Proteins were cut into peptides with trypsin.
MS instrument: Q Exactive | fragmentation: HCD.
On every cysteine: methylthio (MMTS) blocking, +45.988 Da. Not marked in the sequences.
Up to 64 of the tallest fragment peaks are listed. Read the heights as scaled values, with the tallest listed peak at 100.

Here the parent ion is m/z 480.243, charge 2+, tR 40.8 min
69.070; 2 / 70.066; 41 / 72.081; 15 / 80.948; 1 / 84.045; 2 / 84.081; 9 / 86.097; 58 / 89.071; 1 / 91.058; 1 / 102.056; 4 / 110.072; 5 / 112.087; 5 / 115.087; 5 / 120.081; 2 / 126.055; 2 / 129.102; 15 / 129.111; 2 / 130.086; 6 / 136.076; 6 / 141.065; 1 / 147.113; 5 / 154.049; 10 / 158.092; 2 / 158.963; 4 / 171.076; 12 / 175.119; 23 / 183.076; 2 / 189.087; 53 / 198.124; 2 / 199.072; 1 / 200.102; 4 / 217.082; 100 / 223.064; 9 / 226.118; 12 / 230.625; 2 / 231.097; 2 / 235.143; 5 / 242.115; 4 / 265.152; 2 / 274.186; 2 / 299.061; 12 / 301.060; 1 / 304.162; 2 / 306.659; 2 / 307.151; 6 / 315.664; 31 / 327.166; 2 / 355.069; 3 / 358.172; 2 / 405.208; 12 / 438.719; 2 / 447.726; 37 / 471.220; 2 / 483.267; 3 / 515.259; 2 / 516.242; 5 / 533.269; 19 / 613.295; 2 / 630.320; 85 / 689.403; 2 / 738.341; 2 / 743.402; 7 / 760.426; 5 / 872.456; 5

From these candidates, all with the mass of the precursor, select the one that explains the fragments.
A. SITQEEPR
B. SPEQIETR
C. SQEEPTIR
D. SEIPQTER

D.

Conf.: 99%
Fragment matches: P immonium (70.07) | E-H2O immonium (84.05) | L/I immonium (86.10) | E immonium (102.06) | R-NH3 immonium (112.09) | y1-NH3+ (158.09) | y1+ (175.12) | a2+ (189.09) | internal PQ-CO (198.12) | b2-H2O+ (199.07) | b2+ (217.08) | internal PQ (226.12) | internal TE (231.10) | y2+ (304.16) | y5-H2O++ (306.66) | y5-NH3++ (307.15) | y5++ (315.66) | internal PQT (327.17) | y3+ (405.21) | y4-H2O+ (515.26) | y4-NH3+ (516.24) | y4+ (533.27) | y5-NH3+ (613.30) | y5+ (630.32) | y6+ (743.40)